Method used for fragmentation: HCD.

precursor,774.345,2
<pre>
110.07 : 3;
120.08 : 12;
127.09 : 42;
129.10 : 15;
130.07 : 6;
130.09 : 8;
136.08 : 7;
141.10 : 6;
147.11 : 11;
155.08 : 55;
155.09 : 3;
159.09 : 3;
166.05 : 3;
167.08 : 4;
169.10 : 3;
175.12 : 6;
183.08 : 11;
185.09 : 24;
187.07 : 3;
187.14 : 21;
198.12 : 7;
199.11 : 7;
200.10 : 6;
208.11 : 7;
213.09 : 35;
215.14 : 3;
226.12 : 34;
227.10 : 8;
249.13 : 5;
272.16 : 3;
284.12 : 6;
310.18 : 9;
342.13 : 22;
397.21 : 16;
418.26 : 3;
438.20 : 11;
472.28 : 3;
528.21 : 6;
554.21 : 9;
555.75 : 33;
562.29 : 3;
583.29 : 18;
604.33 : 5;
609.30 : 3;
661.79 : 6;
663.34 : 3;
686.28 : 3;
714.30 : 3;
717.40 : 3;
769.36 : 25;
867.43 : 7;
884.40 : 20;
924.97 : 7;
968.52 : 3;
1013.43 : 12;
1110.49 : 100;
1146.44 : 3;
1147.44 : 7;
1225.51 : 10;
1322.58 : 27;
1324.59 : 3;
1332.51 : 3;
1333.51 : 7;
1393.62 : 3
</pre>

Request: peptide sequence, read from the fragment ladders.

The 2+ precursor ion, m/z 774.345, has neutral mass 1546.675 Da.

y series | from C-terminus | start H2O + H+ (19.018):
y1 147.11: +128.09 = K
y2 310.18: +163.07 = Y
y3 397.21: +87.03 = S
y4 583.29: +186.08 = W
y5 769.36: +186.07 = W
y6 884.40: +115.04 = D
y7 1013.43: +129.03 = E
y8 1110.49: +97.06 = P
y9 1225.51: +115.02 = D
y10 1322.58: +97.07 = P
y11 1393.62: +71.04 = A
Last y -> MH+ (whole peptide): 154.06 = a gap, perhaps G + P

Starting from a proton (1.007), the b series reads from the N-terminus:
b2 155.08: +154.07 = a gap, perhaps G + P
b3 226.12: +71.04 = A
b5 438.20: +212.08 = a gap, perhaps D + P

What the steps support is {154.07}APDPEDWWSYK; they leave the rest open.

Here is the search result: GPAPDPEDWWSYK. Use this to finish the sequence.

- GP: calculated 154.074, observed 154.07
Peptide mass: 1546.673 Da (calculated).

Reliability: 99%
Peak identities:
ion	m/z
a2	127.09
y1-H2O	129.10
y1-NH3	130.09
immonium Y	136.08
int. PA-CO	141.10
y1	147.11
b2	155.08
immonium W	159.09
int. PA	169.10
int. PD-CO	185.09
a3	198.12
int. PE-CO	199.11
b3-H2O	208.11
int. PD	213.09
b3	226.12
int. PE	227.10
int. APD	284.12
y2	310.18
int. DPE	342.13
y3	397.21
b5	438.20
int. PEDW	528.21
int. PDPED	554.21
y8²⁺	555.75
y4	583.29
y10²⁺	661.79
y5	769.36
y6	884.40
y7	1013.43
y8	1110.49
y9	1225.51
y10	1322.58
y11	1393.62